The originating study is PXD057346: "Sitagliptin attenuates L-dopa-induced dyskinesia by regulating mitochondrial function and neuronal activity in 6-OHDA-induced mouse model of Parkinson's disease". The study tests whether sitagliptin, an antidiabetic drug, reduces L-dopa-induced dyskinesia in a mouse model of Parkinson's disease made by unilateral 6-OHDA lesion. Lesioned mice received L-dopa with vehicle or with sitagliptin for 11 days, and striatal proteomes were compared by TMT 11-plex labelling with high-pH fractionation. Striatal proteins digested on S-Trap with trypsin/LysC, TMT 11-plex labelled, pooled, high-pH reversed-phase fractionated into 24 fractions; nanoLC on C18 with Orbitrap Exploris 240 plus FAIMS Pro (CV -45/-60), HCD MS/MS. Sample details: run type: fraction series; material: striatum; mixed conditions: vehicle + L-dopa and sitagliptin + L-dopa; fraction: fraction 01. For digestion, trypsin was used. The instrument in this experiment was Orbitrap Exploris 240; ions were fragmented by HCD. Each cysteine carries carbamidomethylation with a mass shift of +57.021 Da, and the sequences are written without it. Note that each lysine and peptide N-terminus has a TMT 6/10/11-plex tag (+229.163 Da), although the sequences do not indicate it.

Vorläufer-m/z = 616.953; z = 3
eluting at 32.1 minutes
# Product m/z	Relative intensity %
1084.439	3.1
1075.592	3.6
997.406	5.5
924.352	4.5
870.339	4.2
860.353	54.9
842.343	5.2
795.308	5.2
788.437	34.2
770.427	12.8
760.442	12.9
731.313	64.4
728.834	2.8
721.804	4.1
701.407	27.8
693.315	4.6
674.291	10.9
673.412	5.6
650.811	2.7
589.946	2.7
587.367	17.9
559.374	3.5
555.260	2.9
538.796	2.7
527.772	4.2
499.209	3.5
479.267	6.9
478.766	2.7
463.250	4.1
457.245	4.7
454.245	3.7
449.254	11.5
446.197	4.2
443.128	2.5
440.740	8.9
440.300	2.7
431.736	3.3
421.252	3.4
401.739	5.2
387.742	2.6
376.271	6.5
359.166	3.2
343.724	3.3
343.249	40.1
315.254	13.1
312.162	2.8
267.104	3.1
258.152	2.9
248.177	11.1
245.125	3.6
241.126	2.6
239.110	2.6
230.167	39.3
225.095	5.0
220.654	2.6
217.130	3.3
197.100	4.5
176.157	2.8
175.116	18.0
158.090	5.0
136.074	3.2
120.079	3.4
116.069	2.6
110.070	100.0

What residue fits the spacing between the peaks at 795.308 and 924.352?
A difference of 129.044 is observed; it matches glutamate (E), residue mass 129.043.

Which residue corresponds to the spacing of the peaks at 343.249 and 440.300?
Here the gap is 97.051, a match for proline (P) with its residue mass of 97.053.

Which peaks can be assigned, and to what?
imm H at 110.07; y8-CH4SO at 731.31; y9-CH4SO at 860.35; b1 at 343.25; intact tag at 230.17; b5 at 788.44; b4 at 701.41; y1 at 175.12; b3 at 587.37; a1 at 315.25; a5 at 760.44; b5-H2O at 770.43; y7-CH4SO at 674.29; a4 at 673.41; y10-CH4SO at 997.41; y8 at 795.31; y1-NH3 at 158.09; int SH at 225.10; y5-CH4SO at 457.25; b11²⁺ at 693.32; y9 at 924.35; int SH-CO at 197.10; b7²⁺ at 527.77; int PFNS at 446.20; b6²⁺ at 463.25; b6-H2O²⁺ at 454.25; int PF at 245.13; a3 at 559.37; imm F at 120.08; int PF-CO at 217.13; int PFN at 359.17; y11-CH4SO at 1084.44; int HE at 267.10; y2-CH4SO at 258.15; b12²⁺ at 728.83; b2 at 440.30; int HE-CO at 239.11

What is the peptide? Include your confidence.
IPFNSHEGGCGAAM[Oxidation]R
Estimated probability: 0.99

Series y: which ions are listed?
y1, y8 and y9.